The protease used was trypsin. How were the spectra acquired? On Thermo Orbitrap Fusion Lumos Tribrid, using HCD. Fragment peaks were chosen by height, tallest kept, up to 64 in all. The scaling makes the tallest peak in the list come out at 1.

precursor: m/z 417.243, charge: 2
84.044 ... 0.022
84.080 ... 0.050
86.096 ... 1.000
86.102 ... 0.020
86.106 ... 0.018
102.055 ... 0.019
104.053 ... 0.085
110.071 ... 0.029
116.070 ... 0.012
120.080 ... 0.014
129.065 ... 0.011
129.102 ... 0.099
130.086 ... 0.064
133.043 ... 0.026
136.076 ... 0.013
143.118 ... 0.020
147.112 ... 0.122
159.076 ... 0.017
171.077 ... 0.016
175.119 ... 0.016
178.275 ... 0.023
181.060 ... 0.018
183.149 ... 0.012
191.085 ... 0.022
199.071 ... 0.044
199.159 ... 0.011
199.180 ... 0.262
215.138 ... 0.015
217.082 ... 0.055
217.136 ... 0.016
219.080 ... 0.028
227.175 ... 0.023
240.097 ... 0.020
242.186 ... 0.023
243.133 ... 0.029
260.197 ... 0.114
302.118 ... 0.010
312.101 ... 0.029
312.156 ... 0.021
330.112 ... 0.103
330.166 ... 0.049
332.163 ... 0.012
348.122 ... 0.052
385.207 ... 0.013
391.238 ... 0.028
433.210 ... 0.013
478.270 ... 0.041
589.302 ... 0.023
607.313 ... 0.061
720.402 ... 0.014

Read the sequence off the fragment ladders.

For precursor m/z 417.243 and charge 2+: neutral mass 832.471 Da.

We read the y series from the C-terminus, starting from water plus a proton (19.018):
y1 147.112: +128.094 = K
y2 260.197: +113.085 = L/I
y3 391.238: +131.041 = M
y4 478.270: +87.032 = S
y5 607.313: +129.043 = E
y6 720.402: +113.089 = L/I
From the last y ion up to MH+: 113.08 = L/I

Assigned peptide LIESMLK, theoretical mass 832.473 Da. These steps cannot tell L from I.

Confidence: firm, 99%
Matched peaks: 84.04 is imm E-H2O; 84.08 is imm K-NH3; 86.10 is imm L/I; 102.06 is imm E; 104.05 is imm M; 129.10 is y1-H2O+; 130.09 is y1-NH3+; 147.11 is y1+; 191.09 is internal SM-CO; 199.07 is internal ES-H2O; 199.18 is a2+; 215.14 is internal IE-CO; 217.08 is internal ES; 219.08 is internal SM; 227.18 is b2+; 242.19 is y2-H2O+; 243.13 is internal IE; 260.20 is y2+; 312.16 is internal IES-H2O; 330.11 is internal ESM-H2O; 330.17 is internal IES; 332.16 is internal SML; 348.12 is internal ESM; 391.24 is y3+; 478.27 is y4+; 589.30 is y5-H2O+; 607.31 is y5+; 720.40 is y6+